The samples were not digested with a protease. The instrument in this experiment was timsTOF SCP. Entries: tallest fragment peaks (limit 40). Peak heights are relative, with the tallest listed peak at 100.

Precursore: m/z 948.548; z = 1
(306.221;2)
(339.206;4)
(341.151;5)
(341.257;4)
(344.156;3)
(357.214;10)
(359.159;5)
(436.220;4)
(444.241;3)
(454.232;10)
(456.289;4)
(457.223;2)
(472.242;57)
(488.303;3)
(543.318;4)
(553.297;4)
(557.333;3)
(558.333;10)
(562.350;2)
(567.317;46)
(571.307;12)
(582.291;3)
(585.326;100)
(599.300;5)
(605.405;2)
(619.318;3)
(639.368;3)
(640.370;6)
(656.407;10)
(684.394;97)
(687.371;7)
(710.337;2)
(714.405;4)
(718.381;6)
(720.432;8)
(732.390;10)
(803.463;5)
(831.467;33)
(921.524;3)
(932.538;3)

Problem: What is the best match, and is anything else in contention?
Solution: LDDKLVFV, 85%; or KEVDIVFV, 10%
Another sequence also explains some of the peaks.

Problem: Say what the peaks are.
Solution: 341.257 = int. KLV, 357.214 = int. DKL, 359.159 = int. DDK, 444.241 = a4, 454.232 = b4-H2O, 456.289 = int. DKLV, 472.242 = b4, 557.333 = a5, 567.317 = b5-H2O, 585.326 = b5, 605.405 = y5, 656.407 = a6, 684.394 = b6, 720.432 = y6, 803.463 = a7, 831.467 = b7

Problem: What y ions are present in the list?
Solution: y5 and y6.